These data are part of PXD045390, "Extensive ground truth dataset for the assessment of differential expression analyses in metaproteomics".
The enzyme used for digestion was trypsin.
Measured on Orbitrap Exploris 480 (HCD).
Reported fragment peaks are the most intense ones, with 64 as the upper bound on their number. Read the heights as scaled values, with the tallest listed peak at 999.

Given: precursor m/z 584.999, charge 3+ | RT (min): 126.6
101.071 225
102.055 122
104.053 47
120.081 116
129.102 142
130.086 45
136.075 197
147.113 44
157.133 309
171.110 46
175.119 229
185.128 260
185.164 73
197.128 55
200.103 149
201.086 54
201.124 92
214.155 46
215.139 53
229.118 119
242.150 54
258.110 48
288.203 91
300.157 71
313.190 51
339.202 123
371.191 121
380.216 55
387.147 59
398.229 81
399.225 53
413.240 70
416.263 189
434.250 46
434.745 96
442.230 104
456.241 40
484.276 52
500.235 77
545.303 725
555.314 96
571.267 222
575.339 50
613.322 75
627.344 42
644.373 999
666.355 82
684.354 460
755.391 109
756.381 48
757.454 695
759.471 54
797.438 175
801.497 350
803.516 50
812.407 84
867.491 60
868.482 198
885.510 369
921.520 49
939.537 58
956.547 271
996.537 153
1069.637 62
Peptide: LAIDAAELAQLVEQIR
Reliability: very strong
PTMs: none; Chemical formula: C77H133N21O25; Calculated monoisotopic mass: 1751.9781 Da; Matched intensity: 71%; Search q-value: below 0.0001; Stretches of unproven order: L1-A2, I3-D4
Peaks accounted for: y1 (175.12); y2 (288.20); y3 (416.26); y4 (545.30); y5 (644.37); y6 (757.45); y7 (885.51); y8 (956.55); y9 (1069.64); b2 (185.13); b4 (413.24); b5 (484.28); b6 (555.31); b7 (684.35); b8 (797.44); b9 (868.48); b10 (996.54); y5-NH3 (627.34); y7-NH3 2+ (434.75); a2 (157.13); int AQ (200.10); int AE (201.09); int ID-CO (201.12); int QL-CO (214.16); int ID (229.12); int QL (242.15); int EQ (258.11); int AID (300.16); int EQI (371.19); int ELAQ (442.23); Imm-Q (101.07); Imm-E (102.06)